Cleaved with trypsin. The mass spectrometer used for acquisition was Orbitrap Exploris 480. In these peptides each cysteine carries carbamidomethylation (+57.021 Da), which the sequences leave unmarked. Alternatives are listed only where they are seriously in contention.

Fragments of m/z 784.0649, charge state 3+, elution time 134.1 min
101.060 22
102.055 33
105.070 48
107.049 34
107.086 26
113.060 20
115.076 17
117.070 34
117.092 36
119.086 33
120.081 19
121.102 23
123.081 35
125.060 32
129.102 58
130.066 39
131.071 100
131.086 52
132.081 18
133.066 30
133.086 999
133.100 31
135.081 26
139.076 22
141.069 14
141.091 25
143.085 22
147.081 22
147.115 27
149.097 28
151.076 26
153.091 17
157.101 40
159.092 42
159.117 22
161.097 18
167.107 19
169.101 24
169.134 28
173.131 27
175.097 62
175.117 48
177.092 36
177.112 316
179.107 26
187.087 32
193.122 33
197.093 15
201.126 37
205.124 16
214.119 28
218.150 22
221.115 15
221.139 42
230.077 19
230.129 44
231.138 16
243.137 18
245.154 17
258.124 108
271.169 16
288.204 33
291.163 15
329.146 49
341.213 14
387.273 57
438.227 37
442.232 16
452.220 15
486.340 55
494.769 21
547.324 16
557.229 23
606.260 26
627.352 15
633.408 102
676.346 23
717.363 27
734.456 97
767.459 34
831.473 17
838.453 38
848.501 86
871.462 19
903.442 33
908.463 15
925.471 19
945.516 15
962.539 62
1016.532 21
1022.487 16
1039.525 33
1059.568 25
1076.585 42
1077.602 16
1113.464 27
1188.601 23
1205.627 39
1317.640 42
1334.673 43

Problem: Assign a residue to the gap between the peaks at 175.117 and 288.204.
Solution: Measured gap 113.087 versus residue mass 113.084: a match to leucine or isoleucine (L/I).

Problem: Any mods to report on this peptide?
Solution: Yes. To be listed: oxidation on M6.

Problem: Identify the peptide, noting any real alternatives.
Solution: VNDLKM[Oxidation]WLEENNNTFVVIR (very high)

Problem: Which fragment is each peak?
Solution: 633.408 y5 | 734.456 y6 | 848.501 y7 | 962.539 y8 | 387.273 y3 | 486.340 y4 | 329.146 b3 | 175.117 y1 | 1334.673 y11 | 1317.640 y11-17 | 1076.585 y9 | 159.092 immonium W | 1205.627 y10 | 903.442 b7 | 288.204 y2 | 102.055 immonium E | 214.119 b2 | 717.363 b6 | 1059.568 y9-17 | 1188.601 y10-17 | 1016.532 b8 | 120.081 immonium F | 831.473 y7-17 | 442.232 b4 | 197.093 b2-17 | 945.516 y8-17 | 452.220 b7^2

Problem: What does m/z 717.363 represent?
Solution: The peak at m/z 717.363 is the ion b6, which here means the first 6 residues (VNDLKM), charge 1+.

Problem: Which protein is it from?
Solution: Mitochondrial escape protein 2 (YME2, P32843), residues 368 to 386.

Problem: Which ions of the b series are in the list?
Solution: b2, b3, b4, b6, b7 and b8.